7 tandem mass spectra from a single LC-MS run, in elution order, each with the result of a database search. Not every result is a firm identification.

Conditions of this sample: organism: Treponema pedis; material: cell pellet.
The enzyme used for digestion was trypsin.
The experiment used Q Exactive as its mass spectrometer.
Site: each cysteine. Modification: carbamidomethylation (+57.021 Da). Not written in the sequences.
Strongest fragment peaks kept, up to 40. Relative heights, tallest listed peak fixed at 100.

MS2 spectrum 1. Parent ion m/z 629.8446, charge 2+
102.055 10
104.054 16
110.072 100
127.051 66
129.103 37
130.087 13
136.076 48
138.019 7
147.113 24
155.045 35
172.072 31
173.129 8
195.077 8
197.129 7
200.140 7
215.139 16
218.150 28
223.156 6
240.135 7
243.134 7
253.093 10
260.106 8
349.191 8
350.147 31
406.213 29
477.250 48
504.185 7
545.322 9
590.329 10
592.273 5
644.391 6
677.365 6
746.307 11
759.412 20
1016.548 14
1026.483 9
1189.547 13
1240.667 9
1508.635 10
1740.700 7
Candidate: EIEKDVIAWR - 90%
PTMs: none; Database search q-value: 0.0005; Stretches of unproven order: E1-I2, E3-K4, I7-R10
Annotation:
* 102.055 = a1
* 215.139 = a2
* 243.134 = b2
* 545.322 = y4
* 644.391 = y5
* 759.412 = y6
* 1016.548 = y8
Probably co-isolated: GNPDHIEASNASHYGEYSIAGMAK [z=4] - y1 147.113, b2 172.072, y2 218.150, y3 349.191, y4 406.213, y5 477.250, y7 677.365

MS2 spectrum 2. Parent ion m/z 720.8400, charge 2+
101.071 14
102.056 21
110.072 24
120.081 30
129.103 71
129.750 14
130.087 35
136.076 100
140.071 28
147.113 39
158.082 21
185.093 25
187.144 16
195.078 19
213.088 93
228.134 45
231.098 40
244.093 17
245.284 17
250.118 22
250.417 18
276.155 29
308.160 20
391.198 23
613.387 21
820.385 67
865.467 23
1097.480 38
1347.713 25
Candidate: ETINYVQDAMEK - 90%
PTMs: none; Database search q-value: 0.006; Stretches of unproven order: E1-T2, N4-Y5, V6-M10
Annotation:
* 101.071 = immonium Q
* 102.056 = a1
* 129.103 = y1-H2O
* 130.087 = y1-NH3
* 136.076 = immonium Y
* 147.113 = y1
* 213.088 = b2-H2O
* 228.134 = internal-IN
* 231.098 = b2
* 244.093 = internal-QD
* 276.155 = y2
* 391.198 = internal-INY
* 820.385 = y7
* 1097.480 = y9

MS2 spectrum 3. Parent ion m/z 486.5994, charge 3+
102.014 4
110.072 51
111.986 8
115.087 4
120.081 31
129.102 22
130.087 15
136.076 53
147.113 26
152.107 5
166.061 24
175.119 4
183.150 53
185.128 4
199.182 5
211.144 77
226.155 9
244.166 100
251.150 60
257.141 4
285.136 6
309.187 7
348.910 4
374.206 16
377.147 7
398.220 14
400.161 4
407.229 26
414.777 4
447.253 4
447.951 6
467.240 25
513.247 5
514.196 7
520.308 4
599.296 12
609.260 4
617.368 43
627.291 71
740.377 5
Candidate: IHFDNLTPLYPK - 99%
PTMs: none; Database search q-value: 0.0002; Stretches of unproven order: I1-H2
Annotation:
* 110.072 = immonium H
* 120.081 = immonium F
* 129.102 = y1-H2O
* 130.087 = y1-NH3
* 136.076 = immonium Y
* 147.113 = y1
* 183.150 = internal-PL-CO
* 211.144 = internal-PL
* 226.155 = y2-H2O
* 244.166 = y2
* 251.150 = b2
* 257.141 = internal-HF-CO
* 285.136 = internal-HF
* 309.187 = y5++
* 374.206 = internal-PLY
* 377.147 = internal-FDN
* 398.220 = b3
* 400.161 = internal-HFD
* 407.229 = y3
* 513.247 = b4
* 520.308 = y4
* 599.296 = b10-NH3++
* 617.368 = y5
* 627.291 = b5
* 740.377 = b6

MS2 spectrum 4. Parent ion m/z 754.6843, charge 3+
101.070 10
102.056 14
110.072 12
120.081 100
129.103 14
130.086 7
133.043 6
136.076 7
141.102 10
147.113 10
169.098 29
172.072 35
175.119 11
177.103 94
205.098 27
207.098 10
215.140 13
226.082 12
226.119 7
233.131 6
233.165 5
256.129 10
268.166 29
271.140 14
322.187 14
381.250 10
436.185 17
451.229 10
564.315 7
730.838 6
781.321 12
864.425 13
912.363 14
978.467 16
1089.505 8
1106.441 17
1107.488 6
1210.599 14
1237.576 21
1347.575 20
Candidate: GFENSPAVILQGHMDMVCEK - 90%
PTMs: only the fixed ones; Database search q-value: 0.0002; Stretches of unproven order: G1-F2, E3-S5, P6-V8, L10-Q11, G12-H13, D15-V17, C18-E19
Annotation:
* 101.070 = immonium Q
* 102.056 = immonium E
* 110.072 = immonium H
* 120.081 = immonium F
* 129.103 = y1-H2O
* 130.086 = y1-NH3
* 133.043 = immonium C(cam)
* 141.102 = internal-PA-CO
* 147.113 = y1
* 169.098 = internal-PA
* 177.103 = a2
* 205.098 = b2
* 256.129 = internal-SPA
* 268.166 = internal-PAV
* 381.250 = internal-PAVI
* 436.185 = y3
* 730.838 = y12++
* 781.321 = y6
* 864.425 = y15++
* 912.363 = y7
* 1106.441 = y9
* 1347.575 = y11
Probably co-isolated: GNVMQNNWIEFR [z=2] - b2 172.072, y1 175.119, b3 271.140, y2 322.187, y3 451.229, y4 564.315, y9 1237.576

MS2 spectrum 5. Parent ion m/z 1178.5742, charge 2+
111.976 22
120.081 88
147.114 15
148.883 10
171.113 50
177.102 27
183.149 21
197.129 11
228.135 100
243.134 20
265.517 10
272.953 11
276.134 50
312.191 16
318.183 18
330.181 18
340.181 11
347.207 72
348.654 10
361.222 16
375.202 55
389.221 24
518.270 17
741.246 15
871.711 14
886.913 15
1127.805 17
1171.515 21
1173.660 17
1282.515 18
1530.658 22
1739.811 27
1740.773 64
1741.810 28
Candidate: VAGFIEPITEQDYEFDNQIK - 90%
PTMs: none; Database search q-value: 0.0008; Stretches of unproven order: V1-A2, I5-Q11, D12-F15, D16-I19
Annotation:
* 120.081 = immonium F
* 147.114 = y1
* 171.113 = b2
* 228.135 = b3
* 276.134 = internal-AGF
* 312.191 = internal-PIT
* 318.183 = internal-GFI
* 347.207 = a4
* 375.202 = b4
* 389.221 = internal-AGFI
* 1171.515 = y9
* 1739.811 = b15

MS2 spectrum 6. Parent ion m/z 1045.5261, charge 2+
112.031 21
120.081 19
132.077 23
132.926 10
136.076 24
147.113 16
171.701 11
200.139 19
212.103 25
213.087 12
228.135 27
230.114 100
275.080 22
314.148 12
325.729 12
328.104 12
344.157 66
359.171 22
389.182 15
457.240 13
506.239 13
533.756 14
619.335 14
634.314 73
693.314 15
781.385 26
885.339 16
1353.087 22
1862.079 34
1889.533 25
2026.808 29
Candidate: TQNIYAPNFFIFPDGFAK - 90%
PTMs: none; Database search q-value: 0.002; Stretches of unproven order: T1-Q2, Y5-I11, P13-A17
Annotation:
* 120.081 = immonium F
* 136.076 = immonium Y
* 147.113 = y1
* 200.139 = y2-H2O
* 212.103 = b2-H2O
* 213.087 = b2-NH3
* 228.135 = internal-NI
* 230.114 = b2
* 344.157 = b3
* 359.171 = internal-PNF
* 457.240 = b4
* 506.239 = internal-PNFF
* 634.314 = y6
* 781.385 = y7

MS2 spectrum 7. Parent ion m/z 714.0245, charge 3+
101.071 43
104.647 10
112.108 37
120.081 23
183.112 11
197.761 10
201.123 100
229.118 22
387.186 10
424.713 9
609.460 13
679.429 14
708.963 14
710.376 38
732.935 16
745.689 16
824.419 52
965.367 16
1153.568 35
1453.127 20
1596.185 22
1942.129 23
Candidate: DLQSAIDMLSEINPMLGHR - 60% or another sequence or form - 40%
Annotation:
* 101.071 = immonium Q
* 201.123 = a2
* 229.118 = b2
* 387.186 = internal-SAID
* 710.376 = y6
* 824.419 = y7
* 1153.568 = y10